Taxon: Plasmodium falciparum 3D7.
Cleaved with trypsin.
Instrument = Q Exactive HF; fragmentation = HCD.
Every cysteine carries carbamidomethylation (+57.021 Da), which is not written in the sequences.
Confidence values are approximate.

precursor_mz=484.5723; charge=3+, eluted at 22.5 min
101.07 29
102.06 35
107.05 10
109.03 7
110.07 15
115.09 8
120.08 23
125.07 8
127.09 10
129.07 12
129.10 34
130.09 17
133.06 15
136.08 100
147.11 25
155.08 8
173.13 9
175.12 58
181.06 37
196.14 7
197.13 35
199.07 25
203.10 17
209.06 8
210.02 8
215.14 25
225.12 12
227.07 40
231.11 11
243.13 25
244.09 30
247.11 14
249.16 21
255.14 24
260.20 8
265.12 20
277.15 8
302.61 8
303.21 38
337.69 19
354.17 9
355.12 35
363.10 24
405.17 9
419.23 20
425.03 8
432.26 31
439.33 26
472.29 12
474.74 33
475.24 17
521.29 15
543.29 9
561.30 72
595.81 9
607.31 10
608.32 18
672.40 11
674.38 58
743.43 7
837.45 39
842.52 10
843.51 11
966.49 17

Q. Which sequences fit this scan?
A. EDQLEYLEEKR [secure]

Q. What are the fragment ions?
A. 136.08 imm(Y) | 561.30 y_4 | 674.38 y_5 | 175.12 y_1 | 227.07 b_2-H2O | 837.45 y_6 | 303.21 y_2 | 102.06 a_1 | 355.12 b_3-H2O | 474.74 y_7-H2O²⁺ | 432.26 y_3 | 244.09 int. DQ | 101.07 imm(Q) | 243.13 int. LE | 215.14 int. LE-CO | 249.16 int. YL-CO | 419.23 y_6²⁺ | 337.69 y_5²⁺ | 966.49 y_7 | 475.24 y_7-NH3²⁺ | 225.12 int. LE-H2O | 543.29 y_4-H2O | 595.81 y_9-NH3²⁺ | 277.15 int. YL

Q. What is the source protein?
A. Heat shock protein 90 (PF3D7_0708400, Q8IC05), residues 179 to 189.